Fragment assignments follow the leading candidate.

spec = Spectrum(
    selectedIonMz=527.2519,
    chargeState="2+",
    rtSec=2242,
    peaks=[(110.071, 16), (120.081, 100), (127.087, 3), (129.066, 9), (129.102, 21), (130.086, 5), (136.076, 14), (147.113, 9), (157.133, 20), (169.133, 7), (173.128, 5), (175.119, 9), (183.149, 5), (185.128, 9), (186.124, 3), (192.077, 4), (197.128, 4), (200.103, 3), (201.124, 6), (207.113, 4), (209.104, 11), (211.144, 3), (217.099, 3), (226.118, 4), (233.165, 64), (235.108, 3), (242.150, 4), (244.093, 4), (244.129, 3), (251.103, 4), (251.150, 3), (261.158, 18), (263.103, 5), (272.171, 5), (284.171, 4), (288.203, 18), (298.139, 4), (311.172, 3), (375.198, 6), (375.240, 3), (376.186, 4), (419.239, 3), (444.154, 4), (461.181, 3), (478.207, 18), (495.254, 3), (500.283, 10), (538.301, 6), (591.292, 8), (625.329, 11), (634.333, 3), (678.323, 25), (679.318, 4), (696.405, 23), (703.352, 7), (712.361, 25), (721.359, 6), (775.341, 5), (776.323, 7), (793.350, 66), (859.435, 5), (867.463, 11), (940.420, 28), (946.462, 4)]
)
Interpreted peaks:
120.08: Imm-F
129.10: y1-H2O
130.09: y1-NH3
147.11: y1
173.13: SI-CO internal
201.12: SI internal
217.10: IC internal
233.17: a2
235.11: FD-CO internal
244.13: y2-NH3
261.16: b2
263.10: FD internal
375.20: y3
376.19: b3
461.18: y4-NH3
478.21: y4
591.29: y5
678.32: y6
679.32: b6
775.34: b7-H2O
776.32: b7-NH3
793.35: b7
940.42: y8
Leading candidate: LFDSICNNK
Confidence: 90%
Precursor error: -6.5 ppm
Explained intensity: 58%

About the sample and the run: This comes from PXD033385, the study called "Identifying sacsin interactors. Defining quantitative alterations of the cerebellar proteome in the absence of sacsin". The study covers Homo sapiens and Mus musculus. Sample conditions: strain: C57BL/6; material: cerebellum; genotype: Sacs knockout; extract: whole tissue lysate (8 M urea); method: Orbitrap Exploris 480. Peptides were generated by digestion with trypsin. Fragmentation by HCD.